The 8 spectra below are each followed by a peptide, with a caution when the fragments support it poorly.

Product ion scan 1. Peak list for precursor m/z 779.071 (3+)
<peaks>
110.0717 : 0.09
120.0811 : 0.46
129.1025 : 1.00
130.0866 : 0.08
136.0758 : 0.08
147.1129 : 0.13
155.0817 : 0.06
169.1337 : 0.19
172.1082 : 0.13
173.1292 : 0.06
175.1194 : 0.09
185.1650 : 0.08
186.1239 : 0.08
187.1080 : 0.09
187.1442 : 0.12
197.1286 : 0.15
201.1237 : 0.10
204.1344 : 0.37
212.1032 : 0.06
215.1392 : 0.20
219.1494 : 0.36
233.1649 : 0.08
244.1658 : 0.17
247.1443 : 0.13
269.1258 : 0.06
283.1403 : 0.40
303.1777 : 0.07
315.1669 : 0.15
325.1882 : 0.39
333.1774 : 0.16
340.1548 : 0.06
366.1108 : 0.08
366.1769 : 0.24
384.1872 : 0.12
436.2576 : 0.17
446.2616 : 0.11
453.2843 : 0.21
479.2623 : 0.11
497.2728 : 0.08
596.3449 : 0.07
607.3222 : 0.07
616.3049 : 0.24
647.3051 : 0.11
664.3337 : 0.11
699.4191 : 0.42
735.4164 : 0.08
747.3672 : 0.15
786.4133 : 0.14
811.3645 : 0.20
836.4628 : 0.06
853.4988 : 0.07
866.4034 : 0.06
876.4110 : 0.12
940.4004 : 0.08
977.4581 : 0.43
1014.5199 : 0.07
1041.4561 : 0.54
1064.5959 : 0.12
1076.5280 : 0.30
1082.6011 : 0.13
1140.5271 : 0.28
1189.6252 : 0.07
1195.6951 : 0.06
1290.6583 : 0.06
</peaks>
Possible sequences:
- FVKPVQPGQTLVTEM[+15.9949]W[+31.9898]LEGK, 0.90
Monoisotopic mass: 2334.1930 Da
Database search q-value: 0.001
Stretches of unproven order: F1-V2, K3-Q6, P7-G8, Q9-T10
What each peak is:
y1-H2O 129.1025
y8 1041.4561
imm F 120.0811
y8-CH4SO 977.4581
b6 699.4191
QPG internal 283.1403
PVQ internal 325.1882
y2 204.1344
a2 219.1494
y9-CH4SO 1076.5280
y9 1140.5271
KPVQ internal 453.2843
y6 811.3645
y3 333.1774
y3-H2O 315.1669
y6-CH4SO 747.3672
b2 247.1443
b10 1082.6011
y1 147.1129
y7-CH4SO 876.4110
PGQT internal 384.1872
b10-H2O 1064.5959
y5 664.3337
y4 446.2616
PVQPG internal 479.2623
y5-NH3 647.3051
y2-NH3 187.1080
y1-NH3 130.0866
y2-H2O 186.1239
y7 940.4004
PGQTL internal 497.2728
b8 853.4988
PVQPGQ internal 607.3222
PGQTLV internal 596.3449
y11-CH4SO 1290.6583
b11 1195.6951
b8-NH3 836.4628

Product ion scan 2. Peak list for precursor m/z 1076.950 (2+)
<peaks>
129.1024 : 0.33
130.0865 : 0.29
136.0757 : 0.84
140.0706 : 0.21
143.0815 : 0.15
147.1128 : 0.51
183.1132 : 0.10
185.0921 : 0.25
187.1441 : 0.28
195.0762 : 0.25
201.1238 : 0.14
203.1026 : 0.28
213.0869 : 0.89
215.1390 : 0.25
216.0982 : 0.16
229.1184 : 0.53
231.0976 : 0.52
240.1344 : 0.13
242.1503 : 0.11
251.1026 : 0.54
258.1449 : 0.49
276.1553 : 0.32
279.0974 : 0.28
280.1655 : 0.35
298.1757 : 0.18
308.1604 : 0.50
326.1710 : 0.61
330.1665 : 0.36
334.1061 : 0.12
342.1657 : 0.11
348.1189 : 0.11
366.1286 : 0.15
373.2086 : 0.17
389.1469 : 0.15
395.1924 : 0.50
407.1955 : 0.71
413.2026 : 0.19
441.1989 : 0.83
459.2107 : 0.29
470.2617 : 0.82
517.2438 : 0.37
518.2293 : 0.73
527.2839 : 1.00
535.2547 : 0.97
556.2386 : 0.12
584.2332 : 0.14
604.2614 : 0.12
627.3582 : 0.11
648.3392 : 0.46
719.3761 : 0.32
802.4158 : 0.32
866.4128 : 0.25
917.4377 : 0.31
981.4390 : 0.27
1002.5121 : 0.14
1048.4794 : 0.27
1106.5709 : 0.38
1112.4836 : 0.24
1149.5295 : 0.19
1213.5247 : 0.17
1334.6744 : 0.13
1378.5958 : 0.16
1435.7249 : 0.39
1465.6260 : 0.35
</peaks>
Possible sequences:
- ETLDYSDNTMDM[+15.9949]AIQMEK picked at isotope +2, 0.95
Monoisotopic mass: 2149.8854 Da
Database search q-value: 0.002
Stretches of unproven order: E1-T2, L3-D4, Y5-N8
What each peak is:
y4 535.2547
b2-H2O 213.0869
imm Y 136.0757
b4-H2O 441.1989
y4-NH3 518.2293
y3 407.1955
b3-H2O 326.1710
YS internal 251.1026
LD internal 229.1184
b2 231.0976
y1 147.1128
y2-H2O 258.1449
y5 648.3392
y4-H2O 517.2438
TLD internal 330.1665
y13-CH4SO 1465.6260
y1-H2O 129.1024
y7-CH4SO 802.4158
y2 276.1553
y6 719.3761
y8-CH4SO 917.4377
b4 459.2107
y1-NH3 130.0865
a2 203.1026
DY internal 279.0974
TL-CO internal 187.1441
y8 981.4390
y9-CH4SO 1048.4794
TL internal 215.1390
y7 866.4128
y9 1112.4836
y10-CH4SO 1149.5295
y10 1213.5247
NT internal 216.0982
y12-CH4SO 1378.5958
QME internal 389.1469
DYS internal 366.1286
LD-CO internal 201.1238
DM[+15.9949]A internal 334.1061
b5-H2O 604.2614
DYS-H2O internal 348.1189
IQ internal 242.1503

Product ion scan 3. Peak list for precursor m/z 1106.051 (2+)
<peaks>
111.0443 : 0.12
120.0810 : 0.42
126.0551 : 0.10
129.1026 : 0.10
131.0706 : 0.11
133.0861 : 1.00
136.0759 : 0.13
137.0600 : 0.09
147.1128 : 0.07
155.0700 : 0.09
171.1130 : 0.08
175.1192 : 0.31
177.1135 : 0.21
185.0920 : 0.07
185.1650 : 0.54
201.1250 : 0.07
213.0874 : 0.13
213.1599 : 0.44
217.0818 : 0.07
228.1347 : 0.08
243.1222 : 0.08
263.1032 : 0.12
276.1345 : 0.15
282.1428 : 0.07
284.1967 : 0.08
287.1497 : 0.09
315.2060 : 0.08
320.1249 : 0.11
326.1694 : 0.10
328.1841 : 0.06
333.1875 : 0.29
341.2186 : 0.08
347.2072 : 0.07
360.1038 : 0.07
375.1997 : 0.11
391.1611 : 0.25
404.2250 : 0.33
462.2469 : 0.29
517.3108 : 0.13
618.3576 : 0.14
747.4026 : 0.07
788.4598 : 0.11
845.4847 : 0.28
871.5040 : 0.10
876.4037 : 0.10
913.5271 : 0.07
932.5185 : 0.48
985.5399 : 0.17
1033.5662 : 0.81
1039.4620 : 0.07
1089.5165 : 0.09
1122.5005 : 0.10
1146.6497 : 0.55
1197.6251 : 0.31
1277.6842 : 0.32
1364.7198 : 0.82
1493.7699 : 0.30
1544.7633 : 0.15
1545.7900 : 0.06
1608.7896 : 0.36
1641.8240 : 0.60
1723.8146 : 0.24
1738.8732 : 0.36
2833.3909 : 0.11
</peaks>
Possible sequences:
- IVAGFDN[+0.9840]ESMLTSGGLTIAGTR, 0.99
Monoisotopic mass: 2210.0889 Da
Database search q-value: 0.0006
Stretches of unproven order: I1-V2, G15-L16, G20-T21
What each peak is:
y14 1364.7198
y11 1033.5662
y12 1146.6497
a2 185.1650
y10 932.5185
b2 213.1599
imm F 120.0810
y16 1608.7896
y4 404.2250
y13 1277.6842
y1 175.1192
y15 1493.7699
y3 333.1875
y9 845.4847
AGFD internal 391.1611
y17 1723.8146
AGF internal 276.1345
y6 618.3576
y5 517.3108
FD internal 263.1032
y8 788.4598
GFD internal 320.1249
b3 284.1967
b4 341.2186
VA internal 171.1130
VAG internal 228.1347
DN[+0.9840]E internal 360.1038
ES internal 217.0818

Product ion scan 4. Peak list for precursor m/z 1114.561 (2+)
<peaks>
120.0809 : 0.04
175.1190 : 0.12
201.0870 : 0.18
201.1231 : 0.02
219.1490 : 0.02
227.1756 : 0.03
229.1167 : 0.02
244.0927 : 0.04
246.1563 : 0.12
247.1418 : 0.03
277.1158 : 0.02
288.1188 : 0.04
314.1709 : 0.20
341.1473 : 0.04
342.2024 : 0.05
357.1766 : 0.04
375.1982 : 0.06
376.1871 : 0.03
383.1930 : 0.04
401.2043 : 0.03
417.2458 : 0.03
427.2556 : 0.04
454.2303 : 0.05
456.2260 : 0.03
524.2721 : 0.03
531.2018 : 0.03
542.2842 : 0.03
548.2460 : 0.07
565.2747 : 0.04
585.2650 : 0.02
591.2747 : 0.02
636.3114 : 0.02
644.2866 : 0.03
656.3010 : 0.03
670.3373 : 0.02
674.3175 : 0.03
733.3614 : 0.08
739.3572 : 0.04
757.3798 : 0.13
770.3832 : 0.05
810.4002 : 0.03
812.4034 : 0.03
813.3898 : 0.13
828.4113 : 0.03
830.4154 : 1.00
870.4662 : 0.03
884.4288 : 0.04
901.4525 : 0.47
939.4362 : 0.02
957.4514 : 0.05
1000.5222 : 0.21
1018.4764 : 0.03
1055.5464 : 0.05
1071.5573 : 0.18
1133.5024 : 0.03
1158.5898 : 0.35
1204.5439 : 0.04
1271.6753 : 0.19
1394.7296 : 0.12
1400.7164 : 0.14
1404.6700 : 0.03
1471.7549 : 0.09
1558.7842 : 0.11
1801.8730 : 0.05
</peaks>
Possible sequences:
- AELLDQSAELSAVAPPAW[+3.9949]EAR, 0.90
Monoisotopic mass: 2227.1121 Da
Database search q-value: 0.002
Stretches of unproven order: A1-E2
What each peak is:
y7 830.4154
y8 901.4525
y11 1158.5898
y9 1000.5222
b3 314.1709
y12 1271.6753
y10 1071.5573
b2 201.0870
y13 1400.7164
b7 757.3798
y7-NH3 813.3898
y1 175.1190
y2 246.1563
y15 1558.7842
y14 1471.7549
y6 733.3614
y4-NH3 548.2460
y3 375.1982
LLD internal 342.2024
b9 957.4514
y17 1801.8730
b7-H2O 739.3572
y4 565.2747
LDQ internal 357.1766
DQ internal 244.0927
b4 427.2556
SAE internal 288.1188
y8-NH3 884.4288
y7-H2O 812.4034
b5 542.2842
b8-H2O 810.4002
SAEL internal 401.2043
LL internal 227.1756
b8 828.4113
PPAW[+3.9949] internal 456.2260
b5-H2O 524.2721
PPAW[+3.9949]EA internal 656.3010
b6 670.3373
b9-H2O 939.4362
LS internal 201.1231
PPAW[+3.9949]E internal 585.2650
LD internal 229.1167
y5 636.3114

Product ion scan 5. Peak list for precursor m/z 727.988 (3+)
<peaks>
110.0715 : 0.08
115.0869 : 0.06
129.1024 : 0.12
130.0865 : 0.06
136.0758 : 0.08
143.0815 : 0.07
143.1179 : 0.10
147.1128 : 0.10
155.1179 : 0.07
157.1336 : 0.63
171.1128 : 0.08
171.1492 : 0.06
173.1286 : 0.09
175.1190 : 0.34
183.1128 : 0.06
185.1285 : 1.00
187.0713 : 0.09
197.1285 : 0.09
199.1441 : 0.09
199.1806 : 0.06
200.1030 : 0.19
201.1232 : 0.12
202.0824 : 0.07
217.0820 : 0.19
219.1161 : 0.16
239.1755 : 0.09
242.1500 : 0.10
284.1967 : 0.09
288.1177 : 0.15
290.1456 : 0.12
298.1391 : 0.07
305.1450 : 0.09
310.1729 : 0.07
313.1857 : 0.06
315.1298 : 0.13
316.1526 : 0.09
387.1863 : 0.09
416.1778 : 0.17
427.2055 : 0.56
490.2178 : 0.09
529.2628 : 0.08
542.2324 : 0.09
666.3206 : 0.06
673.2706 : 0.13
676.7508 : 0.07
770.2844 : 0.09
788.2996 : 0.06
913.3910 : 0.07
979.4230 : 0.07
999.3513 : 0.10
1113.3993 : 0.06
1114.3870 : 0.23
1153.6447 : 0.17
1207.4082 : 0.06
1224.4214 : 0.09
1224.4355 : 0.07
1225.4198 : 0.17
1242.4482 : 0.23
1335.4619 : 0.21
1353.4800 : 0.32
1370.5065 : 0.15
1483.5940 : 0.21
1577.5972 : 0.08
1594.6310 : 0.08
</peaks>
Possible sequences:
- IAVTDAQLQQN[-17.0265]NDDMDHDR, 0.35
- IAVTDAQLQQNN[-17.0265]DDMDHDR, 0.35
Same sequence; the site is what is uncertain.
What each peak is for the first candidate:
b2 185.1285
a2 157.1336
y3 427.2055
y1 175.1190
y11-NH3 1353.4800
y10 1242.4482
y9 1114.3870
y12 1483.5940
AQ internal 200.1030
TD internal 217.0820
y10-NH3 1225.4198
TDAQ internal 416.1778
y11 1370.5065
TDA internal 288.1177
DAQ internal 315.1298
y5 673.2706
VT internal 201.1232
y2 290.1456
QL internal 242.1500
AV-CO internal 143.1179
y8-H2O 999.3513
AVTD internal 387.1863
DA internal 187.0713
b3 284.1967
VT-CO internal 173.1286
VTD internal 316.1526
y4 542.2324
y6-H2O 770.2844
y13-NH3 1594.6310
AV internal 171.1128
imm H 110.0715
y10-H2O 1224.4355
VTD-H2O internal 298.1391
y11-H2O++ 676.7508
y6 788.2996
VT-H2O internal 183.1128
AQL internal 313.1857

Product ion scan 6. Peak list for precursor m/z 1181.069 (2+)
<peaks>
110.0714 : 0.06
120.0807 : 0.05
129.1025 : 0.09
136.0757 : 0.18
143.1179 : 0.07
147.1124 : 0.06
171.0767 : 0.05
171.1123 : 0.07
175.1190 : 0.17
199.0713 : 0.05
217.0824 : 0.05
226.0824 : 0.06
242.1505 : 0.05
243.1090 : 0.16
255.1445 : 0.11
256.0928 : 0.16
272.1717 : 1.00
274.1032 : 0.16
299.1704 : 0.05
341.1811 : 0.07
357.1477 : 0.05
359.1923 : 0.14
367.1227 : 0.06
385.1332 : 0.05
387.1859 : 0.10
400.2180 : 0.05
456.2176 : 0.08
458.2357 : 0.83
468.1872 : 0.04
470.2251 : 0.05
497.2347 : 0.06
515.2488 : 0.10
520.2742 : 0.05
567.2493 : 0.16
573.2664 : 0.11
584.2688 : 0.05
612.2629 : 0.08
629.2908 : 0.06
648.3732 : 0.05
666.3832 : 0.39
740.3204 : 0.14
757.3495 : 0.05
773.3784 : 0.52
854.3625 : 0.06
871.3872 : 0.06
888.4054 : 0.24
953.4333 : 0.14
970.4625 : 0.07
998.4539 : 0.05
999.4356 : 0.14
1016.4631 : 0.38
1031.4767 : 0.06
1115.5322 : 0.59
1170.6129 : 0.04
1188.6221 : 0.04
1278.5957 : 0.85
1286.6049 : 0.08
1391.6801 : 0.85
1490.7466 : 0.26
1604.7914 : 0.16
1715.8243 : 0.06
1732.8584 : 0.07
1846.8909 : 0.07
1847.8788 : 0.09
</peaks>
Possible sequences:
- N[+0.9840]TGLQNQNVLYVQDSLDGEPR, 0.98
Monoisotopic mass: 2360.1244 Da
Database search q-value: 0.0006
Stretches of unproven order: N1-T2, S15-L16, G18-E19
What each peak is:
y2 272.1717
y11 1278.5957
y12 1391.6801
y4 458.2357
y10 1115.5322
y7 773.3784
y9 1016.4631
y13 1490.7466
y8 888.4054
imm Y 136.0757
y1 175.1190
b3-H2O 256.0928
QN internal 243.1090
y14 1604.7914
b3 274.1032
b9-NH3 953.4333
a4 359.1923
b7-NH3 740.3204
y9-NH3 999.4356
y2-NH3 255.1445
y5 573.2664
b5 515.2488
b4 387.1859
y16 isotope 1847.8788
b6-NH3 612.2629
NQNV internal 456.2176
b9 970.4625
GL internal 171.1123
GL-CO internal 143.1179
y15 1732.8584
y16 1846.8909
b8-NH3 854.3625
b6 629.2908
b8 871.3872
b5-H2O 497.2347
y15-NH3 1715.8243
b7 757.3495
y9-H2O 998.4539
LQ internal 242.1505
b2 217.0824
GLQ internal 299.1704
TGLQ internal 400.2180
b2-H2O 199.0713

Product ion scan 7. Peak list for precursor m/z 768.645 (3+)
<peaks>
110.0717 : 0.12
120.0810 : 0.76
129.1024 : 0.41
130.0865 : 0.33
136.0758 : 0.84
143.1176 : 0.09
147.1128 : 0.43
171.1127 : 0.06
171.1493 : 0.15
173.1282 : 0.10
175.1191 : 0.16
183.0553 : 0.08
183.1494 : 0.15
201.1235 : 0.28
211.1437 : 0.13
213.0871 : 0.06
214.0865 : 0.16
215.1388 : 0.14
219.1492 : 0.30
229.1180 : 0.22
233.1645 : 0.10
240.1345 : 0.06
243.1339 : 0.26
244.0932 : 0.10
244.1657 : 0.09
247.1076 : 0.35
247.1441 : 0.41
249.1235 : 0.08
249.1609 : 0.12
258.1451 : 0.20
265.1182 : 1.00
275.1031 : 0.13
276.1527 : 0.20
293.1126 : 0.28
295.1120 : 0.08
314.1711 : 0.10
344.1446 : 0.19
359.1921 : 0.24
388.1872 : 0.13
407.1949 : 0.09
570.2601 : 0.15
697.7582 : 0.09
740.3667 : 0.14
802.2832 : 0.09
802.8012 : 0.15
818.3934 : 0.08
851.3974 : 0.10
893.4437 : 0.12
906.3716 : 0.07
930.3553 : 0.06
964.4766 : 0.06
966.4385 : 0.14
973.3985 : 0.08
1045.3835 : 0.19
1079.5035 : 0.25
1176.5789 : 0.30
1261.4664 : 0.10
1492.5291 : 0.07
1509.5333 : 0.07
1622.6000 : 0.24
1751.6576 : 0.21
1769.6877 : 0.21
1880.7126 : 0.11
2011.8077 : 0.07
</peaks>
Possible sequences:
- EYLEFLDDEEDQGIYMEK and a calcium ion in place of two protons (+37.947 Da), position not fixed by the fragments, 0.90
What each peak is:
a2 265.1182
imm Y 136.0758
imm F 120.0810
y1 147.1128
y1-H2O 129.1024
y1-NH3 130.0865
b2 293.1126
LD-CO internal 201.1235
LE internal 243.1339
y13 1622.6000
LD internal 229.1180
y14 1769.6877
y14-H2O 1751.6576
y2 276.1527
y2-H2O 258.1451
b8-H2O 1045.3835
y4 570.2601
y13-H2O++ 802.8012
LE-CO internal 215.1388
y6 740.3667
b3-H2O 388.1872
b2-H2O 275.1031
b15-NH3 1880.7126
DQ internal 244.0932
y7-NH3 851.3974
y3 407.1949
GI-CO internal 143.1176
y11++ 697.7582
YM internal 295.1120
y12 1509.5333
y16 2011.8077
GI internal 171.1127

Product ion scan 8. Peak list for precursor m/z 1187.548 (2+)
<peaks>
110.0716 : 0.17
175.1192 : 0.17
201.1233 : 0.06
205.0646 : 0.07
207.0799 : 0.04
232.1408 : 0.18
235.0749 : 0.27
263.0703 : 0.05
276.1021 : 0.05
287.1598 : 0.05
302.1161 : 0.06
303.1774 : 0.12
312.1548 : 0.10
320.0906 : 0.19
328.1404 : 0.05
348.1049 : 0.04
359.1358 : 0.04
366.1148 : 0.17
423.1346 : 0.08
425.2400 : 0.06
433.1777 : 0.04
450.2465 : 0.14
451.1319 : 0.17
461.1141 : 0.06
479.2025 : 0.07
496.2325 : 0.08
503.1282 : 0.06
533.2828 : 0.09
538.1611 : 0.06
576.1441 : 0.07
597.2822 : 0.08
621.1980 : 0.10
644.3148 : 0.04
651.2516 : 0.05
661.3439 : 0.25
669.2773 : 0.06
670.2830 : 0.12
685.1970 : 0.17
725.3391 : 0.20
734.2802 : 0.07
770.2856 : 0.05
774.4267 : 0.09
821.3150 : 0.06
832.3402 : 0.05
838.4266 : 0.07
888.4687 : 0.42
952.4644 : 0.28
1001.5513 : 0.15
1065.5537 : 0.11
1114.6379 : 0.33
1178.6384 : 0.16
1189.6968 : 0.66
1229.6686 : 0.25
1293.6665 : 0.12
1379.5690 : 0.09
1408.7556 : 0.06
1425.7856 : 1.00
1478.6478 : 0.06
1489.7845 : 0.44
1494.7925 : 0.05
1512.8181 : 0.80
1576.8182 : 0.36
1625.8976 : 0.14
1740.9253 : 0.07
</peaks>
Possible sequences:
- MSMGM[+31.9898]DISPVDLINIQM[+15.9949]FAGR, 0.45
- MSM[+31.9898]GMDISPVDLINIQM[+15.9949]FAGR, 0.30
- M[+31.9898]SMGMDISPVDLINIQM[+15.9949]FAGR, 0.10
Same sequence; the site is what is uncertain.
What each peak is for the first candidate:
y13-CH4SO 1425.7856
y14-CH4SO 1512.8181
y13 1489.7845
y8-CH4SO 888.4687
y14 1576.8182
y10-CH4SO 1114.6379
y8 952.4644
y6-CH4SO 661.3439
y11-CH4SO 1229.6686
y6 725.3391
y2 232.1408
b6 685.1970
y1 175.1192
y10 1178.6384
y9-CH4SO 1001.5513
y4 450.2465
y15-CH4SO 1625.8976
y3 303.1774
y11 1293.6665
y9 1065.5537
PVD internal 312.1548
y5-CH4SO 533.2828
y7-CH4SO 774.4267
y5 597.2822
y16-CH4SO 1740.9253
y7 838.4266
PVDL internal 425.2400
SMG internal 276.1021

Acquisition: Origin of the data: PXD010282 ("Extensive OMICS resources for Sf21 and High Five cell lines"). Species in the dataset: Spodoptera frugiperda and Trichoplusia ni. Digest: trypsin. Fragment m/z values are singly charged equivalents where a charge could be assigned, and as recorded otherwise.